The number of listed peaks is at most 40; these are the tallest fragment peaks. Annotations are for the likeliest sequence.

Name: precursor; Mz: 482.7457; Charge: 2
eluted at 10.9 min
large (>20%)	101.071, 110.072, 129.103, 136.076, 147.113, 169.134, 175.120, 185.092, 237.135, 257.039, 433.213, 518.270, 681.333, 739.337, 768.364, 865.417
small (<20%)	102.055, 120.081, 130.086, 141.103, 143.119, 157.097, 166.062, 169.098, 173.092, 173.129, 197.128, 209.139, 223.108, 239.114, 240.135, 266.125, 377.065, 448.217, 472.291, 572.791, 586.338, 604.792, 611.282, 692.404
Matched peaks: y1 +R (175.12) | y5 (518.27) | y6 +Y (681.33) | y7 +S (768.36) | y8 +P (865.42) | y8(2+) (433.21) | b2 +VP (197.13) | a2 (169.13) | immonium Q (101.07) | immonium Y (136.08)
Hits:
- VPSYSQGAR (near certain)
Elemental formula: C41H65N13O14
Monoisotopic mass: 963.4774 Da
Error: -0.6 ppm
Bond coverage: 5 of 8
Species: Homo sapiens
Measured neutral mass: 963.477 Da
Order not fixed by the main ion series: S5-A8

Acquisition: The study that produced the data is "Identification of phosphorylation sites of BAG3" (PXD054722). Sample from Homo sapiens. The study asks which BAG3 residues are phosphorylated by CaMKII, a kinase activated during proteasome inhibition. FLAG-tagged BAG3 was co-expressed in HEK293 cells with an empty Myc vector or with CaMKIIβ or CaMKIIδ (D-S) Myc constructs. BAG3 was then immunopurified and its phosphosites were mapped by LC-MS/MS. Conditions of this sample: strain: HEK293; material: cells; genotype: BAG3-FLAG + CaMKIIβ(D-S)-Myc overexpression; extract: anti-FLAG immunoprecipitate, BAG3 gel band, trypsin digest. Digest: trypsin. Acquisition: HCD on Q Exactive.